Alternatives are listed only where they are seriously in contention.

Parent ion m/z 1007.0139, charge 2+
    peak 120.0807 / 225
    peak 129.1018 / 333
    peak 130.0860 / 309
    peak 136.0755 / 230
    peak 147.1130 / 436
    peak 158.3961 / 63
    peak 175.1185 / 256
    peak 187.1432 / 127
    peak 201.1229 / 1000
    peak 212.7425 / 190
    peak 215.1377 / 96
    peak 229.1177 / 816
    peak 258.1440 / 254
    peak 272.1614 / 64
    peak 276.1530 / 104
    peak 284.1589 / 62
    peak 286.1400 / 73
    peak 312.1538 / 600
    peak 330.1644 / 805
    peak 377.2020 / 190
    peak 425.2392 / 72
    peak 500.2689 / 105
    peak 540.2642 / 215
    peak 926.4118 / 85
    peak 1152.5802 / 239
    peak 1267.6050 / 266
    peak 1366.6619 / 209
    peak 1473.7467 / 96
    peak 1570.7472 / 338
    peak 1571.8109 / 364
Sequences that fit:
#1 DITLGFVDLLRDDYTEK - 99%
PTMs: none
Calculated mass: 2012.0102 Da
Error: +1.5 ppm
Intensity explained: 87%
Cleavages seen: 12 of 16
Protein: Ribulose bisphosphate carboxylase large chain (rbcL, A0A0G2QXK2)
Residues whose order the peaks leave open: D1-I2, R11-D13
Ion assignments:
120.0807: imm. F
129.1018: y1-H2O
130.0860: y1-NH3
136.0755: imm. Y
147.1130: y1
187.1432: int IT-CO
201.1229: a2
215.1377: int IT
229.1177: b2
258.1440: y2-H2O
276.1530: y2
312.1538: b3-H2O
330.1644: b3
377.2020: y3
425.2392: b4-H2O
500.2689: b5
540.2642: y4
926.4118: y7
1152.5802: y9
1267.6050: y10
1366.6619: y11
1473.7467: b13
1570.7472: y13

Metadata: Digestion was done with trypsin. Mass spectrometer used: Q Exactive.